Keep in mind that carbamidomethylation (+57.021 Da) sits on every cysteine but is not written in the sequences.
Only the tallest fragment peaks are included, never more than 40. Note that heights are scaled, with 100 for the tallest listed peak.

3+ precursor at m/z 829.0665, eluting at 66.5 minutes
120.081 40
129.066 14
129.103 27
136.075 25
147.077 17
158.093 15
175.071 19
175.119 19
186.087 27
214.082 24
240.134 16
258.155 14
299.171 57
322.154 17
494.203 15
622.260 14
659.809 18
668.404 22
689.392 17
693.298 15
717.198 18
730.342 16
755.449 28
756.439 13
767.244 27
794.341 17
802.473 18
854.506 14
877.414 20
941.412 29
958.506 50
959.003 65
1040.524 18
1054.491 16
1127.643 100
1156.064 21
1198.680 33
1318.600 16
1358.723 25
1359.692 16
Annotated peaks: y1 (175.119), y2 (322.154), y4 (494.203), y5 (622.260), y6 (693.298), y7 (794.341), y8 (941.412), y9 (1054.491), b12 (1318.600), b12++ (659.809), b21++ (1156.064), y1-NH3 (158.093), y2-CH4SO (258.155), y7-CH4SO (730.342), y8-CH4SO (877.414), b2-H2O (240.134), imm. F (120.081), imm. Y (136.075)
Peptide candidates:
  EKVPYTDDGLEAIIFTAQGDM[+15.9949]R | probable
Modified residues: oxidation on M21
Molecular formula: C108H169N27O38S
Mass error: -2.6 ppm
Cleavages seen: 9 of 21
Protein match: Replication factor C subunit 2 (Rfc2, Q9WUK4)
Neutral mass: 2484.178 Da

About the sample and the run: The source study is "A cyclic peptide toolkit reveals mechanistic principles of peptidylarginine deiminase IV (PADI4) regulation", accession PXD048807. The sample derives from Mus musculus. For digestion, trypsin was used. The measurements used Q Exactive as the mass spectrometer and HCD for fragmentation.